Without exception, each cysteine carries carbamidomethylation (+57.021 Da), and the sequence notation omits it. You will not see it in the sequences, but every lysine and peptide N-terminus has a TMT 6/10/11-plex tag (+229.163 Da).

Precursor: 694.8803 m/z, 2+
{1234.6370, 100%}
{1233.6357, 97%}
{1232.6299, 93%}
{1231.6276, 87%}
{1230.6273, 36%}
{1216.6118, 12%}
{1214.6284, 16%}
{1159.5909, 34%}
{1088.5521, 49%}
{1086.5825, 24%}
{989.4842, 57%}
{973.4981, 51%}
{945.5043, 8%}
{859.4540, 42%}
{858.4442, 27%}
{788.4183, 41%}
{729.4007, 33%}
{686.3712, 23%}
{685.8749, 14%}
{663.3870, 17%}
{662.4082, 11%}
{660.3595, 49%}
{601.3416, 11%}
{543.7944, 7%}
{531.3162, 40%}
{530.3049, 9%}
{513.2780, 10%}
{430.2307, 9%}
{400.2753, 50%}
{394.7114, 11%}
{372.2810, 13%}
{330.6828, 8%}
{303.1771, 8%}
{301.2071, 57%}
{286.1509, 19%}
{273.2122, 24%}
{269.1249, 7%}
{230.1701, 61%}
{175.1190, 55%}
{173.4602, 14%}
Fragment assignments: 175.1190 -> y1; 303.1771 -> y2; 530.3049 -> y4; 601.3416 -> y5; 729.4007 -> y6; 858.4442 -> y7; 989.4842 -> y8; 1088.5521 -> y9; 301.2071 -> b1; 400.2753 -> b2; 531.3162 -> b3; 660.3595 -> b4; 788.4183 -> b5; 859.4540 -> b6; 973.4981 -> b7; 1086.5825 -> b8; 286.1509 -> y2-NH3; 513.2780 -> y4-NH3; 273.2122 -> a1; 372.2810 -> a2; 945.5043 -> a7; 685.8749 -> parent-H2O^2+; 686.3712 -> parent-NH3^2+; 230.1701 -> whole tag
Suggested sequence: AVMEQANLQR [0.99]
Modified residues: only the fixed ones | Formula: C55[13C]4H102N17[15N]O18S | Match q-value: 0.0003 | From protein: Heat shock 70 kDa protein 4L (HSPA4L, O95757) | Organism: Homo sapiens | Precursor neutral mass: 1387.746 Da

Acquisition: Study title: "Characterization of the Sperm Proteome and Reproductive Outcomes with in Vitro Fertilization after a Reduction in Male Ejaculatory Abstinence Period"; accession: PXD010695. The origin of the sample is Homo sapiens. The enzyme used for digestion was trypsin. MS instrument: Orbitrap Fusion | fragmentation: HCD.